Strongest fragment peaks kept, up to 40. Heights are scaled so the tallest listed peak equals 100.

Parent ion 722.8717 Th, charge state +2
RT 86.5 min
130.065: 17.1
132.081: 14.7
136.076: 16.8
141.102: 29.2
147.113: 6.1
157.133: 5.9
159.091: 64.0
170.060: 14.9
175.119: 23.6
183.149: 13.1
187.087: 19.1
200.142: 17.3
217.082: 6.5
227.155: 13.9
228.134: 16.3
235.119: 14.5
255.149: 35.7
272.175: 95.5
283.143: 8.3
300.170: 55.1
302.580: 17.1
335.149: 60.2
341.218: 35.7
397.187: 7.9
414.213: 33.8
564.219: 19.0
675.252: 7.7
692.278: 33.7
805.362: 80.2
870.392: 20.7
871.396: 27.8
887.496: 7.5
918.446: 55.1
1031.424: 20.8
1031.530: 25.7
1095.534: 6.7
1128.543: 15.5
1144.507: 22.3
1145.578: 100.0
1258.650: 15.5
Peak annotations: immonium W (159.091), y1 (175.119), int. IN (228.134), a2 (272.175), b2 (300.170), y2 (335.149), int. INL (341.218), b3-NH3 (397.187), b3 (414.213), y4 (564.219), y5-NH3 (675.252), y5 (692.278), y6 (805.362), y7 (918.446), y8 (1031.530), y9-NH3 (1128.543), y9 (1145.578), y10 (1258.650)
Best candidate: WINLLIQNDC(+57.02)R, 99%
Modifications: carbamidomethylation on C10 | Precursor error: -0.3 ppm | Intensity explained: 68% | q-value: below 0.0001 | Source protein: glycerate dehydrogenase (KK1_008367, A0A151TQ93) | Location: 29-39

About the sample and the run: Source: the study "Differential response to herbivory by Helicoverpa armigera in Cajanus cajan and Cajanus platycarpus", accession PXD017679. Sampled organism(s): Cajanus cajan. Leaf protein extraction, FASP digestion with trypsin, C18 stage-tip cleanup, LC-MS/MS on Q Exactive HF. Sample conditions: material: leaf. Peptides were generated by digestion with trypsin. Instrument for these spectra: Q Exactive HF.